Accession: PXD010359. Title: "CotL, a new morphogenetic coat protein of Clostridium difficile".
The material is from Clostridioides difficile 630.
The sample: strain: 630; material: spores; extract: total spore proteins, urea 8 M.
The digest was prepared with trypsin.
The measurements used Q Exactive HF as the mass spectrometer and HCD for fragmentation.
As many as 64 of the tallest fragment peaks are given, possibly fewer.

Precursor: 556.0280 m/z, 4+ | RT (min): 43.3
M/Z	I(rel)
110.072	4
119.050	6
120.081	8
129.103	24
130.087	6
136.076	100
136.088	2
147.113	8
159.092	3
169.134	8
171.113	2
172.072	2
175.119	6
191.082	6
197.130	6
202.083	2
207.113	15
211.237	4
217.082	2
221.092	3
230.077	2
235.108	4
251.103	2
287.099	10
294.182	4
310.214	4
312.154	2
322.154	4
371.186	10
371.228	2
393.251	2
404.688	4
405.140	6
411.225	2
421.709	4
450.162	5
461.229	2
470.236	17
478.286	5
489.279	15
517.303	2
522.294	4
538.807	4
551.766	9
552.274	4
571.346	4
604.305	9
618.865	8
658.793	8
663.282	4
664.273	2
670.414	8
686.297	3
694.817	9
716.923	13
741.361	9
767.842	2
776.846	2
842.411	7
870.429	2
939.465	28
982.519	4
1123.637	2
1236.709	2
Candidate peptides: {"LKELSVYGNDYPTHDGTGVR": "secure"}
Elemental formula: C97H149N27O33
Theoretical neutral mass: 2220.0811 Da
Precursor mass error: +0.8 ppm
Intensity explained: 58%
Bonds covered: 11 of 19
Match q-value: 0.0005
Protein's organism: Clostridioides difficile
Stretches of unproven order: L1-E3, L4-S5, G8-D10, G16-V19
Labelled peaks: 110.072 (imm(H)), 136.076 (imm(Y)), 172.072 (int GN), 175.119 (y1), 202.083 (int ND-CO), 221.092 (int YG), 230.077 (int ND), 287.099 (int GND), 371.186 (y7++), 371.228 (b3), 421.709 (y8++), 450.162 (int YGND), 461.229 (y9-H2O++), 470.236 (y9++), 489.279 (y5), 551.766 (y10++), 571.346 (b5), 604.305 (y6), 670.414 (b6), 686.297 (y13-NH3++), 694.817 (y13++), 741.361 (y7), 842.411 (y8), 939.465 (y9)